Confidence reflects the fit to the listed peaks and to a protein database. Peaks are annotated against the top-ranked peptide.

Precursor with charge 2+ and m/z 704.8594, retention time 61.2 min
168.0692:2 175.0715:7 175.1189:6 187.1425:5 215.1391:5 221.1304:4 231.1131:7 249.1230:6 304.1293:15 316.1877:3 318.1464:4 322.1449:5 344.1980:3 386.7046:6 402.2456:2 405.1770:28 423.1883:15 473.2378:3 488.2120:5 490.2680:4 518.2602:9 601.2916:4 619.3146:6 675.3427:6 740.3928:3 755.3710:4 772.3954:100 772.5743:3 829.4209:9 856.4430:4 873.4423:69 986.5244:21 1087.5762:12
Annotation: 175.12 [y1 +R], 402.25 [y3 +QV], 675.34 [y6 +GSE], 772.40 [y7 +P], 386.70 [y7²⁺], 873.44 [y8 +T], 986.52 [y9 +I], 1087.58 [y10 +T], 175.07 [b2 +SS], 423.19 [b4 +FT], 601.29 [y5-NH3], 755.37 [y7-NH3], 304.13 [b3-H2O], 405.18 [b4-H2O], 518.26 [b5-H2O], 619.31 [b6-H2O], 187.14 [internal TI-CO], 215.14 [internal TI], 221.13 [internal FT-CO], 231.11 [internal FT-H2O], 249.12 [internal FT], 316.19 [internal TIT]
Proposed sequence: SSFTITPGSEQVR
Posterior probability: 99%
Modifications: none; Chemical formula: C60H97N17O22; Matched intensity: 88%; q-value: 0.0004; Protein match: Aconitate hydratase, mitochondrial (BV898_13233, A0A1W0WBG3); Protein's organism: Hypsibius exemplaris; Measured neutral mass: 1407.704 Da; Stretches of unproven order: G8-E10, Q11-V12

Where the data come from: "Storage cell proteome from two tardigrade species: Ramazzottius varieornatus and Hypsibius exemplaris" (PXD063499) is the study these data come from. The study's record names Ramazzottius varieornatus and Hypsibius exemplaris. Conditions of this sample: material: storage cells; treatment: starved 48 h. The protein sample was treated with trypsin for digestion. Acquisition details: instrument Orbitrap Exploris 480, fragmentation HCD.